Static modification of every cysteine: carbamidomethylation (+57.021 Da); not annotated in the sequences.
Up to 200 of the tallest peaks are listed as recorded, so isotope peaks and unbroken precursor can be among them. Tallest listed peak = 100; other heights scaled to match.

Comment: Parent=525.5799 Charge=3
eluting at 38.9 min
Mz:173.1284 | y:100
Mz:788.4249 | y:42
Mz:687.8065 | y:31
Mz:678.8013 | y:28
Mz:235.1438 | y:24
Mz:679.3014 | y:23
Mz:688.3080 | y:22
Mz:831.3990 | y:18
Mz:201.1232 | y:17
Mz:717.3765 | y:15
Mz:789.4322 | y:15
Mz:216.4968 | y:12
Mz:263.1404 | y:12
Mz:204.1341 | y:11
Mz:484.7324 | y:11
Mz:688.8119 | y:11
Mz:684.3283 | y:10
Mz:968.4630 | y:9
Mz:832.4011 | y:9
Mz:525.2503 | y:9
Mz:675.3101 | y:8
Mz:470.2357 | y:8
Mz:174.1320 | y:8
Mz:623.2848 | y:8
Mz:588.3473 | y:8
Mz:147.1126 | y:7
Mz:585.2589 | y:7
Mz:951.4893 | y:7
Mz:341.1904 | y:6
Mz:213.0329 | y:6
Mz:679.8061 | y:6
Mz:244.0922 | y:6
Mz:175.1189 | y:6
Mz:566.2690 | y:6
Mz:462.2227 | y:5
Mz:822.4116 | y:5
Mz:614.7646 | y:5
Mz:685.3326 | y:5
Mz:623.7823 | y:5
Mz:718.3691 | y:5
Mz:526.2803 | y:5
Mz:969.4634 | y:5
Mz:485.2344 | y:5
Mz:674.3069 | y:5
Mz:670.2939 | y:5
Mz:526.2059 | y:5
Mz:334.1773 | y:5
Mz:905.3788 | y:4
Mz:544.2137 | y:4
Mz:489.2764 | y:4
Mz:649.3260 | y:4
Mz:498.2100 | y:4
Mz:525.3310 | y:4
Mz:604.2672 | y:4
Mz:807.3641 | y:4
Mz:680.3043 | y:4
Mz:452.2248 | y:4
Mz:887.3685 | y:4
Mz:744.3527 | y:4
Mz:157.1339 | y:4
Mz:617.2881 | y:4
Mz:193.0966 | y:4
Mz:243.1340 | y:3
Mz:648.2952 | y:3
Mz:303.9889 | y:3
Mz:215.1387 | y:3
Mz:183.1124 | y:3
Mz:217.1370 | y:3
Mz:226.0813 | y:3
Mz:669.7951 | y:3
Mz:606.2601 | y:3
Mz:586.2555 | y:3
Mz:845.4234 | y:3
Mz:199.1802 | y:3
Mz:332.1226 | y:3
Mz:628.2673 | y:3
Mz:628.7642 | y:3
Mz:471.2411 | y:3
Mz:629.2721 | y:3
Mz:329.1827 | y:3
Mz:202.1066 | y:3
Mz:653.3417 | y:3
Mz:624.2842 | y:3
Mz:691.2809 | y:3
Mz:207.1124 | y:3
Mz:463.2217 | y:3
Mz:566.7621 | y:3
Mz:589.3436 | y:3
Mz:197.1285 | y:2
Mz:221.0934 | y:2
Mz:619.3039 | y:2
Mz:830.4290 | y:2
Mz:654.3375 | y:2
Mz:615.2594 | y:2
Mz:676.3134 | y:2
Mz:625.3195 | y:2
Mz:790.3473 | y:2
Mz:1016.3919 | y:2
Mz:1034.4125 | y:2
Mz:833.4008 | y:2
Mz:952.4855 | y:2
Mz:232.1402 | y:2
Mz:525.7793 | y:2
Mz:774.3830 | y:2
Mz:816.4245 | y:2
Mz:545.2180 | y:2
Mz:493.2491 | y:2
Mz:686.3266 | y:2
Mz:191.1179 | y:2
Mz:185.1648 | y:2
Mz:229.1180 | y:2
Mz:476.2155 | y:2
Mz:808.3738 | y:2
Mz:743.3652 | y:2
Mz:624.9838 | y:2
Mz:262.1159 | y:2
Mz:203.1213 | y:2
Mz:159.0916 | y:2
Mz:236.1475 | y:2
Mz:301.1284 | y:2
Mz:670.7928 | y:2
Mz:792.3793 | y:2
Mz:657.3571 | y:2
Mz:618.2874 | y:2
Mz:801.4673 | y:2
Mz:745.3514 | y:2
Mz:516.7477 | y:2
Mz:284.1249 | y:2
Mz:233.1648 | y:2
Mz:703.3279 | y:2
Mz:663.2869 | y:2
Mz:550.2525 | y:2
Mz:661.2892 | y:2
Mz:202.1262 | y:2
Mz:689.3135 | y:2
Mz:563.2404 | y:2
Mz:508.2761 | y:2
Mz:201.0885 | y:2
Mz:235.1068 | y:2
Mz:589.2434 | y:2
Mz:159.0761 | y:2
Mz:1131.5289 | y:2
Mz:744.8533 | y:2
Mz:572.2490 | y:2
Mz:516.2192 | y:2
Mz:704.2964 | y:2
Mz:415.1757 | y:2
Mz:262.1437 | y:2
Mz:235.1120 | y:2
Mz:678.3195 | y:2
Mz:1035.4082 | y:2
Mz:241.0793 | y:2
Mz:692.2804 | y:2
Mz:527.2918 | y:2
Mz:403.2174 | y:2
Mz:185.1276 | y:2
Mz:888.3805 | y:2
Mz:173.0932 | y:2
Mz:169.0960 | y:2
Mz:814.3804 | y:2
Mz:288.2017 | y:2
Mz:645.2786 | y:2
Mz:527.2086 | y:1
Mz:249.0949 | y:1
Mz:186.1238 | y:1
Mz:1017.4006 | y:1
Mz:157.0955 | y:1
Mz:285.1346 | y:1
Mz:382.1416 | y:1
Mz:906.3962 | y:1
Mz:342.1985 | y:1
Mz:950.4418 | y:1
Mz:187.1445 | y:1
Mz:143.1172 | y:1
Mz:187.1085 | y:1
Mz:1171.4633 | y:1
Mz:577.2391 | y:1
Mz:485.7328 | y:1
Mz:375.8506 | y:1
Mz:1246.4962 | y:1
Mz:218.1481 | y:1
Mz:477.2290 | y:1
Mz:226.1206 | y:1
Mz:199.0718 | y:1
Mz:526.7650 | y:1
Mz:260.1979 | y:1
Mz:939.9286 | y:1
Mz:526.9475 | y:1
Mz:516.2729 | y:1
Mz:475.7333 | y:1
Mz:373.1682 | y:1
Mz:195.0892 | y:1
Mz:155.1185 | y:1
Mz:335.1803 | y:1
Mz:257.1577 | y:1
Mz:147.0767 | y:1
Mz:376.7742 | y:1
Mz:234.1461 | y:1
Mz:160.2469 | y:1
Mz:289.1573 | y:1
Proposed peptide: SLENYHFVDEHGK 0.99
Mods: none; Calculated monoisotopic mass: 1573.7161 Da; Share of listed intensity explained: 48%; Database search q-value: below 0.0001; From protein: Clathrin interactor 1 (CLINT1, A7Z035)
Matched peaks:
147.1126	y_1
173.1284	a_2
174.1320	a_2 M+1
183.1124	b_2-18
186.1238	y_2-18
187.1085	y_2-17
195.0892	HG internal
201.1232	b_2
202.1262	b_2 M+1
204.1341	y_2
215.1387	LE-28 internal
226.0813	EN-18 internal
243.1340	LE internal
244.0922	EN internal
285.1346	HF internal
301.1284	YH internal
341.1904	y_3
452.2248	y_4-18
470.2357	y_4
471.2411	y_4 M+1
476.2155	y_8-17^2
484.7324	y_8^2
485.2344	y_8^2 M+1
485.7328	y_8^2 M+2
544.2137	ENYH internal
545.2180	ENYH internal M+1
566.2690	y_9^2
585.2589	y_5
623.2848	y_10^2
623.7823	y_10^2 M+1
624.2842	y_10^2 M+2
678.8013	y_11-18^2
679.3014	y_11-18^2 M+1
679.8061	y_11-18^2 M+2
680.3043	y_11-18^2 M+3
684.3283	y_6
685.3326	y_6 M+1
687.8065	y_11^2
688.3080	y_11^2 M+1
688.8119	y_11^2 M+2
689.3135	y_11^2 M+3
744.3527	y_12^2
744.8533	y_12^2 M+1
745.3514	y_12^2 M+2
831.3990	y_7
832.4011	y_7 M+1
833.4008	y_7 M+2
950.4418	y_8-18
968.4630	y_8
969.4634	y_8 M+1
1131.5289	y_9
Probable co-eluting peptide: VYAEVNSLR (2+), giving y_1 175.1189, b_2 263.1404, y_2 288.2017, b_3 334.1773, b_4 463.2217, y_4 489.2764, y_5 588.3473, y_7 788.4249, y_8 951.4893

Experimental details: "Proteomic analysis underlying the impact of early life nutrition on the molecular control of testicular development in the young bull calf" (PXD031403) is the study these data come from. The material is from Bos taurus. Proteins were digested with trypsin. Precursors were fragmented using HCD; instrument: Q Exactive.